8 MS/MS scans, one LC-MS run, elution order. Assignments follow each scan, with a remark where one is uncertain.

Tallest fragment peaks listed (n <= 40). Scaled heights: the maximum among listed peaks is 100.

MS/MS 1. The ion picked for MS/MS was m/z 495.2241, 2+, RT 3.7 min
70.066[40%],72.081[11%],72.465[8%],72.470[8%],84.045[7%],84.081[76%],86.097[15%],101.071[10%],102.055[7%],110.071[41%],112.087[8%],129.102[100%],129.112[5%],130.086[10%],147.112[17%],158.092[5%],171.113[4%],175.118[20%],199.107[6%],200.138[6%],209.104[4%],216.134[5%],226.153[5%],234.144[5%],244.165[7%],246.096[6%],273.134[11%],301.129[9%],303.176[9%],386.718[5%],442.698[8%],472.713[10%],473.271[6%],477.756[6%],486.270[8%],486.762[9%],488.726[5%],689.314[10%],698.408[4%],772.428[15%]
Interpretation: HYPSSDQR (35%); or none of these (65%)
Precursor neutral mass: 988.434 Da
Fragment annotation:
110.07 → imm H
70.07 → imm P
175.12 → y1
273.13 → a2
689.31 → y6
101.07 → imm Q
301.13 → b2
303.18 → y2
112.09 → imm R-17
84.05 → imm Q-17
129.11 → imm R
158.09 → y1-17

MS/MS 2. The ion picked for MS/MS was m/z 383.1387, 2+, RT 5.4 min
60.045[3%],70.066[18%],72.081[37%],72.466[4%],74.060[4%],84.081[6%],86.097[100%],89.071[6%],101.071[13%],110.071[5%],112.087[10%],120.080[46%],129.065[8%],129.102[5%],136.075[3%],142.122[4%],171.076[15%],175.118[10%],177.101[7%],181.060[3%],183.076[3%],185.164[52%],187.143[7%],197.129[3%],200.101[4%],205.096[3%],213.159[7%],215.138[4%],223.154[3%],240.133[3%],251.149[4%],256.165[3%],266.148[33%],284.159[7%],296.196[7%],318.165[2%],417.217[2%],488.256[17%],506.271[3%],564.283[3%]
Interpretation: no confident match
Precursor neutral mass: 764.263 Da

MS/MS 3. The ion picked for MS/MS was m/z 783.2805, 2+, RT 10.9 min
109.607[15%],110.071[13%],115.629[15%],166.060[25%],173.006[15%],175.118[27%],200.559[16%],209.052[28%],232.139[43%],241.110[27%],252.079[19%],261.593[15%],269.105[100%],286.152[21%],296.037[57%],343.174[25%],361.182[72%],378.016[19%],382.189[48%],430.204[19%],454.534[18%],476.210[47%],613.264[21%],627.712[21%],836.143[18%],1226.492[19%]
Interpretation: no reliable match
Precursor neutral mass: 1564.546 Da

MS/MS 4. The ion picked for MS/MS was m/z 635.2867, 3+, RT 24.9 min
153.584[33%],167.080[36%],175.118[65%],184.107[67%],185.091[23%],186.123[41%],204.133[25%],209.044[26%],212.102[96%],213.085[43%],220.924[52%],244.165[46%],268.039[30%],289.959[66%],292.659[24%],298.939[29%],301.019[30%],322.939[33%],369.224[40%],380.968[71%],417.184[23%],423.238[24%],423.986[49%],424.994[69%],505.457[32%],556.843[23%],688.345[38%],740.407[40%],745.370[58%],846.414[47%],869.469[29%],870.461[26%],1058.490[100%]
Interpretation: none found
Precursor neutral mass: 1902.838 Da

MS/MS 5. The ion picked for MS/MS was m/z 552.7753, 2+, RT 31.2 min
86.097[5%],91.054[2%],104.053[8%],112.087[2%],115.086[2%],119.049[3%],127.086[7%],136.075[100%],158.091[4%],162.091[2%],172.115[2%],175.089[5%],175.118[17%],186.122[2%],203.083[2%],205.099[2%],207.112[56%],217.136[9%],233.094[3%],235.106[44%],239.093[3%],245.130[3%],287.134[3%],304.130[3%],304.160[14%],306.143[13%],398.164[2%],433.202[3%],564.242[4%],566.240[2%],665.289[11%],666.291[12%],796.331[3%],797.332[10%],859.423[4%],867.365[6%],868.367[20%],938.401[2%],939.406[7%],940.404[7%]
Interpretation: ERGVVMEER (75%); or none of these (25%)
Precursor neutral mass: 1103.536 Da
Fragment annotation:
175.12 → y1
304.16 → y2
104.05 → imm M
564.24 → y4
158.09 → y1-17
433.20 → y3
287.13 → y2-17
112.09 → imm R-17

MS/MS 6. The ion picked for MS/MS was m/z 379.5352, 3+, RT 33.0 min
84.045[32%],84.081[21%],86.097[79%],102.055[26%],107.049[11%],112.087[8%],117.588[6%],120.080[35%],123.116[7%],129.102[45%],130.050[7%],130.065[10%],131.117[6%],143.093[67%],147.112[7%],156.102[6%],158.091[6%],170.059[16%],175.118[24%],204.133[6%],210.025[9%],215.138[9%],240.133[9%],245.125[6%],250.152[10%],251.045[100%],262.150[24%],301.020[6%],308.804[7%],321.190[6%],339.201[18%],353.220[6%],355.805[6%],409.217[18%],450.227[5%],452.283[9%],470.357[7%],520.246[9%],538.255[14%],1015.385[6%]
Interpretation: EKVLEEFSR (95%)
Precursor mass error: -3.1 ppm
Intensity explained: 48%
Species: Nitrospira moscoviensis
Precursor neutral mass: 1135.584 Da
Fragment annotation:
86.10 → imm L/I
120.08 → imm F
84.05 → imm E-18
102.06 → a1
175.12 → y1
262.15 → y2
84.08 → imm K-17
409.22 → y3
339.20 → b3-18
538.26 → y4
240.13 → b2-18
452.28 → b4-18
520.25 → y4-18
112.09 → imm R-17
158.09 → y1-17
245.13 → y2-17

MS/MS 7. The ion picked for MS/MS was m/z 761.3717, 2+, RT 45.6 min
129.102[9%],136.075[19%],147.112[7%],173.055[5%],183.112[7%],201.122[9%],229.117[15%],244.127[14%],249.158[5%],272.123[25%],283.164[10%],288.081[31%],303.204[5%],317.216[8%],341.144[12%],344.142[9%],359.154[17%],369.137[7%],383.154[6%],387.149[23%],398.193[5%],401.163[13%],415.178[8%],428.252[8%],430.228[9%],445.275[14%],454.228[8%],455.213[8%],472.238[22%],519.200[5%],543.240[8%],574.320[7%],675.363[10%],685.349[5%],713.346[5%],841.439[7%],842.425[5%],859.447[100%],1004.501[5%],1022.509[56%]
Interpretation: unassigned
Precursor neutral mass: 1520.729 Da

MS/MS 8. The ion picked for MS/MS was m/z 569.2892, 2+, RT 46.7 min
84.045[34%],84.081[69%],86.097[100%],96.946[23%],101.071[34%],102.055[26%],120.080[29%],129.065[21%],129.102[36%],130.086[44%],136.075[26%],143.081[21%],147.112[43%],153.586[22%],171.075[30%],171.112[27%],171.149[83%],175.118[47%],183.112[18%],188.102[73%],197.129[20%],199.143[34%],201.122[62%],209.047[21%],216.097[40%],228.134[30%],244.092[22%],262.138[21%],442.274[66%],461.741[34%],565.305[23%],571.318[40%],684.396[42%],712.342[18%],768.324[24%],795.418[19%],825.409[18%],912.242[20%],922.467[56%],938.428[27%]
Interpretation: not identified
Precursor neutral mass: 1136.564 Da

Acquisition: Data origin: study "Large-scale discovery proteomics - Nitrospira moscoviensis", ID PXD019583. The sample was obtained from Nitrospira moscoviensis. Deep discovery proteomics of the nitrite-oxidizing bacterium Nitrospira moscoviensis grown on nitrite in a membrane bioreactor, to confirm expression of a genome-scale metabolic model. A soluble/whole-cell protein digest was split into 8 high pH reversed-phase fractions, and a membrane protein fraction was digested with five protease schemes; each was injected in duplicate. Experimental condition: run type: fraction series; strain: M-1; genome: NZ_CP011801.1; material: cells; medium: NOB mineral salts medium with nitrite; setting: membrane bioreactor, steady state; extract: soluble protein fraction, high pH reversed-phase fractionated; fraction: high pH fraction 2. Proteins were proteolysed with trypsin. Mass spectrometer: Q Exactive.